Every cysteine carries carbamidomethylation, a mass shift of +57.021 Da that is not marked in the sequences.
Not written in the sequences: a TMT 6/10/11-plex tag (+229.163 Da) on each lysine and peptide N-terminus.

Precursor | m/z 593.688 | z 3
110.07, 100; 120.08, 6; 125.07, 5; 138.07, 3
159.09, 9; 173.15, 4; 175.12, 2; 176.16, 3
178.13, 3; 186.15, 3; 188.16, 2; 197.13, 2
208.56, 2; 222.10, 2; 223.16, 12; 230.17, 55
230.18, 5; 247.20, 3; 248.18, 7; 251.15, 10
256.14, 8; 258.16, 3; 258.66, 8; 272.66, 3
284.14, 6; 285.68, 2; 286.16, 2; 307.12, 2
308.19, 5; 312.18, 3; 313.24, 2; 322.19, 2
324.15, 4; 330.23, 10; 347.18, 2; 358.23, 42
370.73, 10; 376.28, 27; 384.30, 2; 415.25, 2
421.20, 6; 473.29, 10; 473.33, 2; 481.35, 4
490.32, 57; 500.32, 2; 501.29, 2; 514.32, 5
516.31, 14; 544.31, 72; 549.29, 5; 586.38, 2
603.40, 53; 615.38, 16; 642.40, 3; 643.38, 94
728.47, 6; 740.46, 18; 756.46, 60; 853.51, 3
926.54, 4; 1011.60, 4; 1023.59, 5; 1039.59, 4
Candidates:
#1 QWVIPWHLNK (prob. 0.99)
PTMs: only the fixed ones | Formula: C81[13C]8H133N19[15N]2O17 | Theoretical neutral mass: 1778.0397 Da | Bond coverage: 9 of 9 | Source protein: Large ribosomal subunit protein uL29m (MRPL47, Q9HD33) | Residues: 183-192 | Protein's organism: Homo sapiens | Precursor neutral mass: 1778.042 Da
Explained peaks: y1 376.28 | y2 490.32 | y3 603.40 | y4 740.46 | y4++ 370.73 | y5 926.54 | y6 1023.59 | b1 358.23 | b2 544.31 | b3 643.38 | b4 756.46 | b5 853.51 | b6 1039.59 | y2-NH3 473.29 | y3-NH3 586.38 | a1 330.23 | a2 516.31 | a3 615.38 | a4 728.47 | a6 1011.60 | internal-HL-CO 223.16 | internal-HL 251.15 | internal-PW-CO 256.14 | internal-WV-CO 258.16 | internal-PW 284.14 | internal-WV 286.16 | internal-WH 324.15 | internal-PWH 421.20 | imm. H 110.07 | imm. W 159.09 | intact tag 230.17

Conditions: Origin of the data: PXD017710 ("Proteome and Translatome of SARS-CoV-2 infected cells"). The origin of the sample is Homo sapiens. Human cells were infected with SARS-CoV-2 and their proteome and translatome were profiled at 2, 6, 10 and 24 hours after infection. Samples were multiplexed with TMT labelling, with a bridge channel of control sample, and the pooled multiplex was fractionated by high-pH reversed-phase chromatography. Sample details: run type: fraction series; material: cells; fraction: 8. The digesting enzyme was trypsin. These are HCD spectra acquired on Q Exactive HF.